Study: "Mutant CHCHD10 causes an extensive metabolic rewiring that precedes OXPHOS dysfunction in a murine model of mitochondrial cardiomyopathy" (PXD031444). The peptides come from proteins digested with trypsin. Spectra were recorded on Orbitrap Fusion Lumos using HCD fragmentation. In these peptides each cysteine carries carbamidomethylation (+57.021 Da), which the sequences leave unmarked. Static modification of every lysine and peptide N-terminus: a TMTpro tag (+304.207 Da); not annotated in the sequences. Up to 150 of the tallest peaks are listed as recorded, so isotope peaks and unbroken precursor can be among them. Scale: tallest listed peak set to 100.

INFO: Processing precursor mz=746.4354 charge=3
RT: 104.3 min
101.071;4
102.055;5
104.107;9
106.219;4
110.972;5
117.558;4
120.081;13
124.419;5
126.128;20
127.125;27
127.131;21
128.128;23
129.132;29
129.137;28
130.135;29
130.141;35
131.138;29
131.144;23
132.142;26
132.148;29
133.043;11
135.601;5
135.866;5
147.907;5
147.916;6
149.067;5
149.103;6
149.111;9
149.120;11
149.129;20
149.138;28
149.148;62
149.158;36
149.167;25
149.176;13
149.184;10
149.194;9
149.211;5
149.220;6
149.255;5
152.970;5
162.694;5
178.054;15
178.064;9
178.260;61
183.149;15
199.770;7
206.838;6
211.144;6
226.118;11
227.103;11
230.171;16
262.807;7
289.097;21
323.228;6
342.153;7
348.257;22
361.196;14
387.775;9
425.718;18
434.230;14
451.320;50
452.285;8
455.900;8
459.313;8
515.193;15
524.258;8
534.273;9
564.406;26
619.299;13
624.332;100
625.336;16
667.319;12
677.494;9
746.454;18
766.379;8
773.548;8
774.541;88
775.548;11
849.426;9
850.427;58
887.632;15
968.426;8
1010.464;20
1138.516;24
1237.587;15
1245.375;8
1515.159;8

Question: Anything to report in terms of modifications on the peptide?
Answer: No, none.

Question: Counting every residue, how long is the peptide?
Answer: Number of residues: 14.

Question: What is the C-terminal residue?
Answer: K = lysine.

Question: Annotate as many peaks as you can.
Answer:
* 101.071 = Q immonium
* 102.055 = E immonium
* 120.081 = F immonium
* 126.128 = tag reporter
* 127.125 = tag reporter
* 127.131 = tag reporter
* 128.128 = tag reporter
* 129.132 = tag reporter
* 129.137 = tag reporter
* 130.135 = tag reporter
* 130.141 = tag reporter
* 131.138 = tag reporter
* 131.144 = tag reporter
* 132.142 = tag reporter
* 132.148 = tag reporter
* 133.043 = C(cam) immonium
* 387.775 = y4^2
* 451.320 = y1
* 452.285 = b1
* 515.193 = internal-PECQ
* 564.406 = y2
* 624.332 = b3
* 625.336 = b3 M+1
* 677.494 = y3
* 774.541 = y4
* 775.548 = y4 M+1
* 850.427 = b5
* 887.632 = y5
* 1010.464 = b6
* 1138.516 = b7
* 1237.587 = b8

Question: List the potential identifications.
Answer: FGDPECQVILPLLK (high)

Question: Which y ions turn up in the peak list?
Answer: y1, y2, y3, y4 and y5.

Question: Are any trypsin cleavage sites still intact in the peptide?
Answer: No missed cleavages.